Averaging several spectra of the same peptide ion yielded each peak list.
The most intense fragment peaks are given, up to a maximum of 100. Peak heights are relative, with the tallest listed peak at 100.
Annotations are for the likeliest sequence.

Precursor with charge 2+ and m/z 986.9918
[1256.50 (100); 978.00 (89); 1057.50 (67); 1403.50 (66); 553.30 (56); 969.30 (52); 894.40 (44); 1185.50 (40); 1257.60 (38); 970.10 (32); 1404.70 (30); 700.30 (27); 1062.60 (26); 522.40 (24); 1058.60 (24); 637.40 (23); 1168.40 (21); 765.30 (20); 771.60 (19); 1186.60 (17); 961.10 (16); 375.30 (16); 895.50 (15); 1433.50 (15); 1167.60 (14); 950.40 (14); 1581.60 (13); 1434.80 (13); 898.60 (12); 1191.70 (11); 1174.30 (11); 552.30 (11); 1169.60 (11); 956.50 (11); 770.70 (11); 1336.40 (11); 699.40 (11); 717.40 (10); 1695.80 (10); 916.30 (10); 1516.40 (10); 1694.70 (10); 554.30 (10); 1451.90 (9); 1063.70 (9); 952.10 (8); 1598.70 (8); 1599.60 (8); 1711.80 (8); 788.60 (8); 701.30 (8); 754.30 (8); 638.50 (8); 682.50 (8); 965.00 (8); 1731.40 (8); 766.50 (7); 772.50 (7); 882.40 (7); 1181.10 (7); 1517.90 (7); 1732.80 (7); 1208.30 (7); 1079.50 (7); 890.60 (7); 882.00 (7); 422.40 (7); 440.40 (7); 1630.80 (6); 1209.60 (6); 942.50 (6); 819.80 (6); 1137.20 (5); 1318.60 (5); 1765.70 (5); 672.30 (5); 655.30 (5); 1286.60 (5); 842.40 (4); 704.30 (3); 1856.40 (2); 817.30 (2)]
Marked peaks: [(375.30, "y3"), (522.40, "y4"), (637.40, "y5"), (765.30, "y6"), (894.40, "y7"), (1057.50, "y8"), (1185.50, "y9"), (1256.50, "y10"), (1403.50, "y11"), (1630.80, "y13"), (717.40, "b6"), (788.60, "b7"), (916.30, "b8"), (1079.50, "b9"), (1336.40, "b11"), (1451.90, "b12"), (1598.70, "b13"), (1711.80, "b14"), (1167.60, "y9-H2O"), (1168.40, "y9-NH3"), (440.40, "b4-NH3"), (552.30, "b5-H2O"), (553.30, "b5-NH3"), (699.40, "b6-H2O"), (700.30, "b6-NH3"), (1062.60, "b9-NH3"), (1318.60, "b11-H2O"), (1433.50, "b12-H2O"), (1581.60, "b13-NH3"), (1694.70, "b14-NH3"), (978.00, "p-H2O++"), (554.30, "b5-NH3 M+1"), (638.50, "y5 M+1"), (701.30, "b6-NH3 M+1"), (895.50, "y7 M+1"), (1058.60, "y8 M+1"), (1063.70, "b9-NH3 M+1"), (1169.60, "y9-NH3 M+1"), (1186.60, "y9 M+1"), (1257.60, "y10 M+1"), (1404.70, "y11 M+1"), (1599.60, "b13 M+1"), (1695.80, "b14-NH3 M+1")]
Hits:
1. QLTNLFAQYEQDFLSR - 99%
Modifications: none
Elemental formula: C89H133N23O28
Calculated mass: 1971.9690 Da
Protein match: Lysine-specific histone demethylase 1 (lsd1, Q9Y802)
Species: Schizosaccharomyces pombe
Order not fixed by the main ion series: Q1-T3, N4-L5, S15-R16

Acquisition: Material from Schizosaccharomyces pombe was analysed. Precursors were fragmented using CID. Fragment tolerance: 0.5 m/z.